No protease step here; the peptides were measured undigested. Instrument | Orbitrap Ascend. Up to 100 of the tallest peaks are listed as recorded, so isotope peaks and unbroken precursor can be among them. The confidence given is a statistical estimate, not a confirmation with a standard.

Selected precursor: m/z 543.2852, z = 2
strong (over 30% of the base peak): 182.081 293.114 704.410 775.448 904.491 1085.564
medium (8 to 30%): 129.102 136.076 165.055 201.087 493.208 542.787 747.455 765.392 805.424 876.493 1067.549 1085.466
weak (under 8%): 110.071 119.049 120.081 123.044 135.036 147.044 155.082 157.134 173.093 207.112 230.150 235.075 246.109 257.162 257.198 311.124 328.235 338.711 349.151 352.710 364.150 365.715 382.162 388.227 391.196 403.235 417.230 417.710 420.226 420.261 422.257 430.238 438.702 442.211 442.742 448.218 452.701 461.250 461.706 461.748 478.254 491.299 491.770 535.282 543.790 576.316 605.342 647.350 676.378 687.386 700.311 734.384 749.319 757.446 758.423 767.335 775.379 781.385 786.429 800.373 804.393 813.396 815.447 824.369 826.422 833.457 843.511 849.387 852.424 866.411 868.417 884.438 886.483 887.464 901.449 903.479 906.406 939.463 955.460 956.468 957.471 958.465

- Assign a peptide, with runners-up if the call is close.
  KKYAGGVAEY - firm

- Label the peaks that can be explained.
  parent 1085.564, b9 904.491, b8 775.448, y2-H2O 293.114, y1 182.081, b7 704.410, immonium Y 136.076, a9 876.493, a8 747.455, AE internal 201.087, AE-CO internal 173.093, b2 257.198, b4 491.299, y3 382.162, b7-NH3 687.386, b8-NH3 758.423, b3 420.261, b8^2+ 388.227, b6 605.342, b9-H2O 886.483, y2 311.124, b9-NH3 887.464, y9-H2O 939.463, y3-H2O 364.150, YAGG internal 349.151, b7^2+ 352.710, b3-NH3 403.235, KYAG internal 420.226

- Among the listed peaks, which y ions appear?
  y1, y2 and y3.

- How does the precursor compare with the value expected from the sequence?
  The deviation from the calculated m/z of 543.2849 is +0.5 ppm.